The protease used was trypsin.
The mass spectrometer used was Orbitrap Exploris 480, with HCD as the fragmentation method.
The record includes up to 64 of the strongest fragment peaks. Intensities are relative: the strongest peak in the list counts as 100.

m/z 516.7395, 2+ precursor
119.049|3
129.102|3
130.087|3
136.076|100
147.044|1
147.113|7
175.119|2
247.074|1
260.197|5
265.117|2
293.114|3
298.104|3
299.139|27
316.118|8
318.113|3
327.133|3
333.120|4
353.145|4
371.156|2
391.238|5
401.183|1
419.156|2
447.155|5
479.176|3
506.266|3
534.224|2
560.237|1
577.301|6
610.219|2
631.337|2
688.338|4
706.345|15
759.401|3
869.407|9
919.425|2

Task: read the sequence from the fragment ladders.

Neutral mass 1031.464 Da (precursor m/z 516.7395, 2+).

Here is the y series, read from the C-terminus and starting from water plus a proton (19.018):
y1 147.113: +128.095 = K
y2 260.197: +113.084 = L/I
y3 391.238: +131.041 = M
y4 506.266: +115.028 = maybe D
y5 577.301: +71.035 = A
y6 706.345: +129.044 = E
y7 869.407: +163.062 = Y
The last y ion falls 163.06 short of MH+, which corresponds to Y

From these steps alone: YYEA[115.028 Da]MLK. L is written for L/I.

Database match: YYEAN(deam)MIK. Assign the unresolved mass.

115.028: N(deam), 115.027 by calculation
The peptide's calculated mass is 1031.463 Da.

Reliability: 0.99
Peak labels:
129.102  y1-H2O
130.087  y1-NH3
136.076  imm. Y
147.113  y1
247.074  int. N(deam)M
260.197  y2
265.117  int. YE-CO
293.114  int. YE
299.139  a2
318.113  int. AN(deam)M
327.133  b2
391.238  y3
447.155  int. EAN(deam)M
479.176  int. YEAN(deam)
506.266  y4
577.301  y5
688.338  y6-H2O
706.345  y6
869.407  y7